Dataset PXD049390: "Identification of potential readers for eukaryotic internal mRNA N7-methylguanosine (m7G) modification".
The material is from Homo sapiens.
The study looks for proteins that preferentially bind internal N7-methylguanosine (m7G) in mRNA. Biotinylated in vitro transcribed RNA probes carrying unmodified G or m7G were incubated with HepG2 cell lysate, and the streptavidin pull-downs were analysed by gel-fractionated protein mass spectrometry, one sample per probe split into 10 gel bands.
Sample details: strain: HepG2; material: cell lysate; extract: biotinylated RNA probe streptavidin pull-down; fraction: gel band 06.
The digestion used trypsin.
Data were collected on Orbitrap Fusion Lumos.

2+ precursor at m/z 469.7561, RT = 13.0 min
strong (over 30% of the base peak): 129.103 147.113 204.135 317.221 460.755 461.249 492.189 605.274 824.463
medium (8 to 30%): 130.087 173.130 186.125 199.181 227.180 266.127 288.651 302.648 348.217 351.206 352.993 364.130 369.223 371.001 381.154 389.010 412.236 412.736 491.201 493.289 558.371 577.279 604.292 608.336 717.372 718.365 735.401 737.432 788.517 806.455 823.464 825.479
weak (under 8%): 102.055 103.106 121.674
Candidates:
  QDHQILGK (almost certain)
Theoretical neutral mass: 937.4981 Da | Share of listed intensity explained: 65% | Protein's organism: Homo sapiens
Fragment assignments: 147.113 y_1 | 204.135 y_2 | 317.221 y_3 | 558.371 y_5 | 348.217 y_6^2 | 381.154 b_3 | 129.103 y_1-H2O | 130.087 y_1-NH3 | 186.125 y_2-H2O | 364.130 b_3-NH3 | 491.201 b_4-H2O | 492.189 b_4-NH3 | 604.292 b_5-H2O | 605.274 b_5-NH3 | 302.648 b_5-H2O^2 | 717.372 b_6-H2O | 718.365 b_6-NH3 | 460.755 prec-H2O^2 | 461.249 prec-NH3^2 | 266.127 int HQ